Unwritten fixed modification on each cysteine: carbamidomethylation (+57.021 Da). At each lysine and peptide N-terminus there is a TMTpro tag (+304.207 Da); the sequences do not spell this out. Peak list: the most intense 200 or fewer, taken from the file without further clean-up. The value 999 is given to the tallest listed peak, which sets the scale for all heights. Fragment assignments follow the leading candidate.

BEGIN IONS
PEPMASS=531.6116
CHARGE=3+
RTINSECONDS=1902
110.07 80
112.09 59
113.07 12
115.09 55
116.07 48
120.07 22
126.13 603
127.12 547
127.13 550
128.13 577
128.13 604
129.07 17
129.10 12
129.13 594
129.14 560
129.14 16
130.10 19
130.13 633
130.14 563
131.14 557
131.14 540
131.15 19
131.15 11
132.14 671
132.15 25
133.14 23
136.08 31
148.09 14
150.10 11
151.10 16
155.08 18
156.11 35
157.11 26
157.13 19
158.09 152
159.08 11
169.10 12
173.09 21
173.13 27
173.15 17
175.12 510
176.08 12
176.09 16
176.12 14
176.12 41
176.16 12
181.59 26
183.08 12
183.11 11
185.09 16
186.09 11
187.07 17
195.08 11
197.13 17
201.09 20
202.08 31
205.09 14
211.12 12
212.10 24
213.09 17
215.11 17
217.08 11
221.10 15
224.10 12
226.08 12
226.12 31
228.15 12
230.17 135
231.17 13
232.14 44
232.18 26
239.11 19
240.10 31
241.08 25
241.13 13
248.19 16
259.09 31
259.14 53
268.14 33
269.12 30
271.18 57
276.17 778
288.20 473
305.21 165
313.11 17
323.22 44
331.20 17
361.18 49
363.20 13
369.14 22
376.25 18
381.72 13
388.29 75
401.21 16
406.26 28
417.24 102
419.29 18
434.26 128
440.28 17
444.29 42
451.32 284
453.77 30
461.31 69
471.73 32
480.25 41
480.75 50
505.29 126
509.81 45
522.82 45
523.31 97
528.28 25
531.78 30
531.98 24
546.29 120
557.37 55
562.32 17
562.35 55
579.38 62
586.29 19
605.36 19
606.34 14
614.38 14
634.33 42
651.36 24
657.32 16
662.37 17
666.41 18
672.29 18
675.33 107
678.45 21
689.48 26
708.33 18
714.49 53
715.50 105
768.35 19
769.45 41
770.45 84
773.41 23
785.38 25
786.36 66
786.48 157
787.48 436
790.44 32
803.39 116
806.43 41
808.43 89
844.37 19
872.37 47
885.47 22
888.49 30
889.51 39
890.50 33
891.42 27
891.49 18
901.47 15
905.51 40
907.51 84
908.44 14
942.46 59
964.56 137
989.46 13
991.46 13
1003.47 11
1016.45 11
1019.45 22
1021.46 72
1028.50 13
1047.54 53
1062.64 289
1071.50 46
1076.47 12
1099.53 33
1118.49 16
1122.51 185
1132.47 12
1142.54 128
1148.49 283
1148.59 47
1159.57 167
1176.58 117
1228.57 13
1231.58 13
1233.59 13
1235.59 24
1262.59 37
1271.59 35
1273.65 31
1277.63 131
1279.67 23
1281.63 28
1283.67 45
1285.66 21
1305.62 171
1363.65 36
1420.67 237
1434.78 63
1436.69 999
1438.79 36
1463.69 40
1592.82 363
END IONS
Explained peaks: 175.12 [y1]; 288.20 [y2]; 417.24 [y3]; 546.29 [y4]; 675.33 [y5]; 803.39 [y6]; 480.25 [y7^2+]; 1159.57 [y9]; 434.26 [b1]; 505.29 [b2]; 634.33 [b3]; 790.44 [b4]; 1047.54 [b6]; 1176.58 [b7]; 1305.62 [b8]; 157.11 [y1-H2O]; 158.09 [y1-NH3]; 271.18 [y2-NH3]; 528.28 [y4-H2O]; 657.32 [y5-H2O]; 785.38 [y6-H2O]; 786.36 [y6-NH3]; 942.46 [y7-NH3]; 471.73 [y7-NH3^2+]; 1071.50 [y8-NH3]; 1142.54 [y9-NH3]; 773.41 [b4-NH3]; 901.47 [b5-NH3]; 406.26 [a1]; 606.34 [a3]; 1148.59 [a7]; 1277.63 [a8]; 1592.82 [p]; 112.09 [immonium R-NH3]; 305.21 [tag ion]; 126.13 [tag reporter]; 127.12 [tag reporter]; 127.13 [tag reporter]; 128.13 [tag reporter]; 128.13 [tag reporter]; 129.13 [tag reporter]; 129.14 [tag reporter]; 129.14 [tag reporter]; 130.13 [tag reporter]; 130.14 [tag reporter]; 131.14 [tag reporter]; 131.14 [tag reporter]; 131.15 [tag reporter]; 131.15 [tag reporter]; 132.14 [tag reporter]; 132.15 [tag reporter]; 133.14 [tag reporter]; 480.75 [y7^2+ isotope]
First choice: EAERQEEELR [confident]
PTMs: only the fixed ones; Formula: C59[13C]7H110N18[15N]2O25; Theoretical neutral mass: 1591.8127 Da; Mass error: +0.2 ppm; Bonds covered: 9 of 9; Source protein: Capping protein-inhibiting regulator of actin dynamics (Cracd, Q5PR69); Species: Mus musculus; Observed mass: 1591.813 Da; Residues whose order the peaks leave open: none

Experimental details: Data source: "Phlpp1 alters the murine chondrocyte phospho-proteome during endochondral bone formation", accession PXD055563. This one is from Mus musculus. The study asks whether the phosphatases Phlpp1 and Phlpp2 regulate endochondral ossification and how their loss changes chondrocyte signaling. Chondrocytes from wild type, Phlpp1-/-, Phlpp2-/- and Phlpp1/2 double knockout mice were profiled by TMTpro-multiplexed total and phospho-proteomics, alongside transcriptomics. Recorded for this sample: material: chondrocytes; extract: total protein (unenriched); fraction: 11. Protein digestion was performed with trypsin. Spectra from Orbitrap Fusion Lumos.